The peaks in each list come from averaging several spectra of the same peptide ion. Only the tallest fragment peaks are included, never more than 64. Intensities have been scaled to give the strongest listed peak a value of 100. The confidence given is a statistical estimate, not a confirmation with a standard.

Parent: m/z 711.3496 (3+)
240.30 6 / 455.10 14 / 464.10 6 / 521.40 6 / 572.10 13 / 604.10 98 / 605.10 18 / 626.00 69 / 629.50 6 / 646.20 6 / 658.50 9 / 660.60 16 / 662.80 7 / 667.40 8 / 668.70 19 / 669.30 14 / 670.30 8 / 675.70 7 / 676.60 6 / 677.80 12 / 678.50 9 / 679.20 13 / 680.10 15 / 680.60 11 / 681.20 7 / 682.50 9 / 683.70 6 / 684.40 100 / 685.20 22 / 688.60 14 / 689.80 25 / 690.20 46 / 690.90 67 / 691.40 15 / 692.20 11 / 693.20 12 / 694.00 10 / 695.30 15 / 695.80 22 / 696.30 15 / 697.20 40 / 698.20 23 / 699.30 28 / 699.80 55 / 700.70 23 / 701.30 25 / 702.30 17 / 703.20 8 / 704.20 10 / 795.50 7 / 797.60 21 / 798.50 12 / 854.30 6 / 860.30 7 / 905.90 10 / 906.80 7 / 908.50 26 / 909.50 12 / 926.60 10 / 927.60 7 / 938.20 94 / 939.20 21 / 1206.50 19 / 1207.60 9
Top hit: EKPAIHHIPGFEM(+15.99)HETSR
Assignment confidence: 90%
Modified residues: oxidation on M13
Matched intensity: 34%
Peak labels: 464.10 (b8^2) | 521.40 (b5-H2O) | 604.10 (y10^2) | 626.00 (y16^3) | 629.50 (y5) | 660.60 (y11^2) | 668.70 (y17^3) | 679.20 (b12^2) | 795.50 (b7-H2O) | 797.60 (y13^2) | 854.30 (y14^2) | 908.50 (b8-H2O) | 926.60 (b8) | 927.60 (b8 iso1) | 938.20 (y16^2) | 1206.50 (y10) | 1207.60 (y10 iso1)

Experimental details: Source organism: Rattus norvegicus. Precursor fragmentation: CID. MS2 resolution: low (0.5 m/z tolerance).